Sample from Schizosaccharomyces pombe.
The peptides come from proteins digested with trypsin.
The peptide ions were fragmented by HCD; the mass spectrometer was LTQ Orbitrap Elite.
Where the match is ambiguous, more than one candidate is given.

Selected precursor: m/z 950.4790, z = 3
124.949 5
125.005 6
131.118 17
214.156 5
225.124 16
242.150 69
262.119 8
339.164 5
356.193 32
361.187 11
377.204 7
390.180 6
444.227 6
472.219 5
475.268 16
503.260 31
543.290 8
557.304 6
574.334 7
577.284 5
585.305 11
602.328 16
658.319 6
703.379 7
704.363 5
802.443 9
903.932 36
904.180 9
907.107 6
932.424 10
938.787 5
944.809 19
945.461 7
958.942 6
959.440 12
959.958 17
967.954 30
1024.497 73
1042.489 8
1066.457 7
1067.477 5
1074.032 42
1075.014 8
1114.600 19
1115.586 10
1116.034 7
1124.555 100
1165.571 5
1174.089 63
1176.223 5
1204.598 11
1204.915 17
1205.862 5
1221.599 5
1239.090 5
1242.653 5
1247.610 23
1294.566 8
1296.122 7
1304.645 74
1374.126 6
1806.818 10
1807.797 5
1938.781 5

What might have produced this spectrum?
LQNFVTVIQGLNDILDDKMDEATEK
Probability correct: 99%

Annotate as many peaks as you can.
[(214.16, "a2"), (225.12, "b2-17"), (242.15, "b2"), (262.12, "NF internal"), (339.16, "b3-17"), (356.19, "b3"), (361.19, "NFV internal"), (377.20, "y3"), (390.18, "QNF internal"), (475.27, "a4"), (503.26, "b4"), (574.33, "a5"), (577.28, "y5"), (585.31, "b5-17"), (602.33, "b5"), (703.38, "b6"), (802.44, "b7"), (903.93, "y16^2"), (944.81, "parent-17^3"), (958.94, "y17-18^2"), (959.44, "y17-17^2"), (967.95, "y17^2"), (1024.50, "y18^2"), (1066.46, "y9"), (1074.03, "y19^2"), (1116.03, "y20-17^2"), (1124.56, "y20^2"), (1165.57, "y21-17^2"), (1174.09, "y21^2"), (1247.61, "y22^2"), (1294.57, "y11"), (1296.12, "y23-17^2"), (1304.65, "y23^2"), (1806.82, "y16")]

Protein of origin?
Inclusion body clearance protein IML2 (SPBC83.16c, O94699), residues 9 to 33.

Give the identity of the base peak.
Peak m/z 1124.555 -> y20^2: the last 20 residues (TVIQGLNDILDDKMDEATEK), charge 2+.

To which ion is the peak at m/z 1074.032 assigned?
The signal at m/z 1074.032 corresponds to y19^2, namely the last 19 residues (VIQGLNDILDDKMDEATEK), charge 2+.